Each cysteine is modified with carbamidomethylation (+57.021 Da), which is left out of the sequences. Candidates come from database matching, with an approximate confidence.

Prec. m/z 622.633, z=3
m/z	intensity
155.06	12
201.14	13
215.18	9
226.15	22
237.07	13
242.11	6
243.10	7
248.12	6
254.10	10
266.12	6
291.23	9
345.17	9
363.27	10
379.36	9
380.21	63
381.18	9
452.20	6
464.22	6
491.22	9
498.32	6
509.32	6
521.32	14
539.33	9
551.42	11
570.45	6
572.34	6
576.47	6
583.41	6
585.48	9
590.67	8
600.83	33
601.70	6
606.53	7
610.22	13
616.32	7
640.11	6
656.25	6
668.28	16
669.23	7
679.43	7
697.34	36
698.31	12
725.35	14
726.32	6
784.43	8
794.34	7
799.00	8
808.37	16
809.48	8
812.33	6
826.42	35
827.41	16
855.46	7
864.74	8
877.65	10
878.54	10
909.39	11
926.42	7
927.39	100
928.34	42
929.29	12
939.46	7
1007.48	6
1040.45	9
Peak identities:
m/z 155.06: y1
m/z 226.15: a2
m/z 237.07: b2-17
m/z 254.10: b2
m/z 266.12: y2-17
m/z 363.27: b7^2 or y3-17
m/z 380.21: y3
m/z 381.18: y3 isotope
m/z 452.20: b4
m/z 464.22: b9^2
m/z 491.22: y4-18
m/z 509.32: y4
m/z 539.33: b5
m/z 585.48: b11^2
m/z 610.22: y5
m/z 668.28: b6
m/z 669.23: b6 isotope
m/z 697.34: y6
m/z 698.31: y6 isotope
m/z 725.35: b7
m/z 726.32: b7 isotope
m/z 794.34: b8-18
m/z 808.37: y7-18
m/z 809.48: y7-18 isotope
m/z 812.33: b8
m/z 826.42: y7
m/z 827.41: y7 isotope
m/z 909.39: b9-18
m/z 927.39: b9
m/z 928.34: b9 isotope
m/z 939.46: y8
m/z 1040.45: b10
Peptide call: SR(+10.01)PTSEGSDIESTEPQK(+8.01)
Reliability: 99%
Formula: C62[13C]12H122N16[15N]6O33
Calculated monoisotopic mass: 1864.8769 Da
Bond coverage: 13 of 16
From protein: La-related protein 7 (LARP7, Q4G0J3)
Position in protein: 254-270
Measured neutral mass: 1864.877 Da

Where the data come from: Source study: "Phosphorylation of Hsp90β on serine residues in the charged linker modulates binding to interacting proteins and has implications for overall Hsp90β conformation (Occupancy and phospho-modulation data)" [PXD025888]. The sample originates from Homo sapiens. Acquired on Orbitrap Fusion. Fragment m/z values are accurate only to about 0.5.